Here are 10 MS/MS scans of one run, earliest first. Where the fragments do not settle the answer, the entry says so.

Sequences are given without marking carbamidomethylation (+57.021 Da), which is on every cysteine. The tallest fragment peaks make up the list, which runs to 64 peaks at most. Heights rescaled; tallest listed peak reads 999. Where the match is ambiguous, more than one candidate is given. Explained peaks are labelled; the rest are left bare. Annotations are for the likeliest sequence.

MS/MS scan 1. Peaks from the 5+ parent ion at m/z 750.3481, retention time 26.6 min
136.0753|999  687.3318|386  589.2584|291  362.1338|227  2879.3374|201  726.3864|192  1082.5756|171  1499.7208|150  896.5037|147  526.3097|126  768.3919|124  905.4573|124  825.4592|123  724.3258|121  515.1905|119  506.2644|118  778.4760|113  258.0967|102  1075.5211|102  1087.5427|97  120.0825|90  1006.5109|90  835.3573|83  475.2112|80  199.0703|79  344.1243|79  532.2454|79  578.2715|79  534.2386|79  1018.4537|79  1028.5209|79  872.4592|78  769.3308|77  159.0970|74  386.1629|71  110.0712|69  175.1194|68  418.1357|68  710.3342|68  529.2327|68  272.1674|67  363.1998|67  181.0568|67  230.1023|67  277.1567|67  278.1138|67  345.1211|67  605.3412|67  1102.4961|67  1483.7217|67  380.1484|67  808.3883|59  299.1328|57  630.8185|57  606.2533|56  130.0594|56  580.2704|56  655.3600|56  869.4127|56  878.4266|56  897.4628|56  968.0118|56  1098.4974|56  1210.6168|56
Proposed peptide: none found
Measured neutral mass: 3746.704 Da

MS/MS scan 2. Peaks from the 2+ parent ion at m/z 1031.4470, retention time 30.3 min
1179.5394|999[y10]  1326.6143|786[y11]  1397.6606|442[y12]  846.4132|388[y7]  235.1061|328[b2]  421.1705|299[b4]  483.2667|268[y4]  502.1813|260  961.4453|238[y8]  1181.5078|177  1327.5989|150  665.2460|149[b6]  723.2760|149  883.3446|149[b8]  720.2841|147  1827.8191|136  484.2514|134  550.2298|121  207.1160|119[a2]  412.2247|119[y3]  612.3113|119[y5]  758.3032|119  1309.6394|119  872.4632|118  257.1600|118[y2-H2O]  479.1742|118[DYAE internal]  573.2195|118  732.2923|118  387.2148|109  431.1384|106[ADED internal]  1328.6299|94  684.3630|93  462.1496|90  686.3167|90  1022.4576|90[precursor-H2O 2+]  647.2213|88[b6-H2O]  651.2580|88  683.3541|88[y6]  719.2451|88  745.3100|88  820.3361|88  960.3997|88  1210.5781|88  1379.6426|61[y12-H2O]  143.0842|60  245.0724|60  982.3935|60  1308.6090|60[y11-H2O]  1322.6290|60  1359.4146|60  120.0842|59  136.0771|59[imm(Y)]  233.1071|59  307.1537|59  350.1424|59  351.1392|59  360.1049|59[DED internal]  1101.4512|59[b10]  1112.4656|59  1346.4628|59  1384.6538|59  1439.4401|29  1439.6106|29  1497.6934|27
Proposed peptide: YAADEDAFFADYAEAHQK
Assignment confidence: 0.99
Protein match: L-ascorbate peroxidase (E5676_scaffold968G00160, A0A5A7T916)
Measured neutral mass: 2060.879 Da

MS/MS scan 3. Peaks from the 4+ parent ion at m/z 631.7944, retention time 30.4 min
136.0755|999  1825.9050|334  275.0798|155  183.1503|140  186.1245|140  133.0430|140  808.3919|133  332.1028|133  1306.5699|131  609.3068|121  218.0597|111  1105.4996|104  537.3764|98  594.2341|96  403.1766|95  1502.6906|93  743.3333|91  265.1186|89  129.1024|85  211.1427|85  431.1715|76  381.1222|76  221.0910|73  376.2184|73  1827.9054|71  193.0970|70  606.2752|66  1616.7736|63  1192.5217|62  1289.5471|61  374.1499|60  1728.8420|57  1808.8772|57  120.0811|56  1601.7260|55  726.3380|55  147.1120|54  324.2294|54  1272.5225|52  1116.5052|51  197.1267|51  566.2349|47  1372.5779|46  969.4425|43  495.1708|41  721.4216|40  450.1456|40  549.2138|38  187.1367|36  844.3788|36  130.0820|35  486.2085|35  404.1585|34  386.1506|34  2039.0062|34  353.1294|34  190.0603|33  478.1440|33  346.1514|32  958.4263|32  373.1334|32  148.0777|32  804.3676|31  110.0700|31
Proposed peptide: unassigned
Measured neutral mass: 2523.148 Da

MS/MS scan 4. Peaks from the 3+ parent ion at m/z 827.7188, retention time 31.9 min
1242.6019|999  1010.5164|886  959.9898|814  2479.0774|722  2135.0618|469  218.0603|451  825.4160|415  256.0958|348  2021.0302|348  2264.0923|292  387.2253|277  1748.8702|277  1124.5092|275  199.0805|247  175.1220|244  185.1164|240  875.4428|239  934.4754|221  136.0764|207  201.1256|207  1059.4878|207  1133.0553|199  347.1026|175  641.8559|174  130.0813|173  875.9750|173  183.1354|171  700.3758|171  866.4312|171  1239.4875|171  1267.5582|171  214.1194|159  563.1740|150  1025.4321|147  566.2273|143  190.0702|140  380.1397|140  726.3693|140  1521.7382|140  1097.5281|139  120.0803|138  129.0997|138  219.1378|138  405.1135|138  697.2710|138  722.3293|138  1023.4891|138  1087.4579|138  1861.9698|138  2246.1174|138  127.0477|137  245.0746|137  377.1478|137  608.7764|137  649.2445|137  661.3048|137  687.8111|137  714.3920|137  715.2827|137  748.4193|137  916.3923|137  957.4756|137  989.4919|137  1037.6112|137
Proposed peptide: unknown
Measured neutral mass: 2480.135 Da

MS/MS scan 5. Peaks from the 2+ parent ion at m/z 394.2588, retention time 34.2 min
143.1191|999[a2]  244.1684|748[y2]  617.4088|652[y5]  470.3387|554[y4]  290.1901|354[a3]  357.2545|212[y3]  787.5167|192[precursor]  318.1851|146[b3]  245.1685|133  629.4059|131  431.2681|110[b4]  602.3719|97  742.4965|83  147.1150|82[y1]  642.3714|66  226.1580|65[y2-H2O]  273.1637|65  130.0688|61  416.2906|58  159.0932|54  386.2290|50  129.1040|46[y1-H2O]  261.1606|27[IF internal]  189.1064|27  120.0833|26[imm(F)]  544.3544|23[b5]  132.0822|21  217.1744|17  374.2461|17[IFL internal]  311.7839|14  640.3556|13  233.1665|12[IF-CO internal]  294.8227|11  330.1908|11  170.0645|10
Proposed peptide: GIFLLPK
Assignment confidence: 0.35
Also possible: GIFLPLK, 0.25; anything else, 0.40
Measured neutral mass: 786.503 Da

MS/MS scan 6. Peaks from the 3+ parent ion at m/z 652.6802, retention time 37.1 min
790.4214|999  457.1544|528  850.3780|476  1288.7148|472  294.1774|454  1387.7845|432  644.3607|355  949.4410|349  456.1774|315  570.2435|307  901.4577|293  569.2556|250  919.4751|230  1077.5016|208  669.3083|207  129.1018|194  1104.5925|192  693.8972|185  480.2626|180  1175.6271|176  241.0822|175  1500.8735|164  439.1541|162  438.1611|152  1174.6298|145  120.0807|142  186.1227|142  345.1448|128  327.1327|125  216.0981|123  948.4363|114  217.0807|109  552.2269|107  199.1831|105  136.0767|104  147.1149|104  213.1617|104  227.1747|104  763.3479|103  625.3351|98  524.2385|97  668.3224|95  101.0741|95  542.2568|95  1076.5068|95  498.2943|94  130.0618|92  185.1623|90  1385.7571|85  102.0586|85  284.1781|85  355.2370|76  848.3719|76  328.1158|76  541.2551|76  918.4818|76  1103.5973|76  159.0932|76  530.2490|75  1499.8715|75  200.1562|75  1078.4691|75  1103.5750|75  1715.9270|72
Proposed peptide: not identified
Measured neutral mass: 1955.019 Da

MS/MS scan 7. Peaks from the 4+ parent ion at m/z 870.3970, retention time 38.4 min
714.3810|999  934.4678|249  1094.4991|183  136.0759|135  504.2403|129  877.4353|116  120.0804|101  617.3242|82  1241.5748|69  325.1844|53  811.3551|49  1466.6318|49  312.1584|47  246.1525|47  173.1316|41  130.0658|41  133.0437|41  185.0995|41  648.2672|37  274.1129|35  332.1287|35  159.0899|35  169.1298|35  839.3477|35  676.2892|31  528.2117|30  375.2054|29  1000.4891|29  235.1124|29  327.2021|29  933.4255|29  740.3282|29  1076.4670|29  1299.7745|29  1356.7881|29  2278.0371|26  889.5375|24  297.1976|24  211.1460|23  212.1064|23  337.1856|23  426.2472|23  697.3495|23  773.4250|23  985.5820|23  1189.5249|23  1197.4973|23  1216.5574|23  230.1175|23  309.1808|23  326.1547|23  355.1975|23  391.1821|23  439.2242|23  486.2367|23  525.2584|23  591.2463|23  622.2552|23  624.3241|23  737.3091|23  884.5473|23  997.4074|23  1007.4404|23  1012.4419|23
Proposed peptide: unassigned
Measured neutral mass: 3477.559 Da

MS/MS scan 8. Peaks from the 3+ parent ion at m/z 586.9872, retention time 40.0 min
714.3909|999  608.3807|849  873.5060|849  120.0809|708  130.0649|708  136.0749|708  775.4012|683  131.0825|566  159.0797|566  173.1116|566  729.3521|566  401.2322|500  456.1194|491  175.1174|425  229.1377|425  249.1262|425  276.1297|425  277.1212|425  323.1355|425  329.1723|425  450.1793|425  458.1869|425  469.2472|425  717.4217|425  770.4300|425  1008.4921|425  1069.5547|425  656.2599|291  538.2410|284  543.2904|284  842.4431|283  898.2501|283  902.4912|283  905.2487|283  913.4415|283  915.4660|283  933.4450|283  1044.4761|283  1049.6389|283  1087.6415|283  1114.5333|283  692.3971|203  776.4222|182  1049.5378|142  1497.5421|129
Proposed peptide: no confident match
Measured neutral mass: 1757.940 Da

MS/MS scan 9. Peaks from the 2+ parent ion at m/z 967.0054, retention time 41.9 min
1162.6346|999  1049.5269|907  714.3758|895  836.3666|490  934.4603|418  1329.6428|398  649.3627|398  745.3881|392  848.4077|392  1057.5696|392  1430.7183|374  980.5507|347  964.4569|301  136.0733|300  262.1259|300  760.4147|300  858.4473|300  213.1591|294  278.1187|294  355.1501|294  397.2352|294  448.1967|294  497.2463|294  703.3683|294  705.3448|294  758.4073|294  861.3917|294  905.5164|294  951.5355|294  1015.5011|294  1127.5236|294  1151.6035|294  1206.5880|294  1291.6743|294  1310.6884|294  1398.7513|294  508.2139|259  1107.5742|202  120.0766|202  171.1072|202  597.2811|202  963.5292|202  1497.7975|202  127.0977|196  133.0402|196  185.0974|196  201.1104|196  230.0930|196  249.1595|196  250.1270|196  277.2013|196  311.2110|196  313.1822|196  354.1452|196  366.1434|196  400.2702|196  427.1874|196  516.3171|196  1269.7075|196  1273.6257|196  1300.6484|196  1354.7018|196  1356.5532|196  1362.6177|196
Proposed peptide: no reliable match
Measured neutral mass: 1931.996 Da

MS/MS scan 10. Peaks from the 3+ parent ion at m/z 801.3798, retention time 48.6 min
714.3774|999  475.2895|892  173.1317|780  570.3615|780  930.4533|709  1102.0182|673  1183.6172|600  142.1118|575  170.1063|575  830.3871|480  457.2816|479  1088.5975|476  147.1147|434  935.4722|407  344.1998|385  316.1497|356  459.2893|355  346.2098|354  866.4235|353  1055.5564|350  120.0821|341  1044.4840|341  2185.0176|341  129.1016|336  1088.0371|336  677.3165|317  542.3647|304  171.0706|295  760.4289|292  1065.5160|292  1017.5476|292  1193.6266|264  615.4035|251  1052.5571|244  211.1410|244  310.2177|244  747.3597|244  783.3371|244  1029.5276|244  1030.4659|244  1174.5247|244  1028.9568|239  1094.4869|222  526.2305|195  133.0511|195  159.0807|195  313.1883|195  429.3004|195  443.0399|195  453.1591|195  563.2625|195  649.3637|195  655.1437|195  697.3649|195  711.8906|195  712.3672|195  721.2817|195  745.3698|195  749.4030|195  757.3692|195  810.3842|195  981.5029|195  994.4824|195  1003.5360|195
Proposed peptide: no confident match
Measured neutral mass: 2401.118 Da

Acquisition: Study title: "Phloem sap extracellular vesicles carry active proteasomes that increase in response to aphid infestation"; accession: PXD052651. This one is from Cucumis melo var. momordica. Phloem sap EVs purified, processed by automated SP3 on carboxylate magnetic beads, trypsin digested; nanoLC C18 60 min gradient on TripleTOF 6600plus, data-dependent acquisition. Sample conditions: material: phloem sap extracellular vesicles. Protein cleavage by trypsin. The measurements were made on TripleTOF 5600.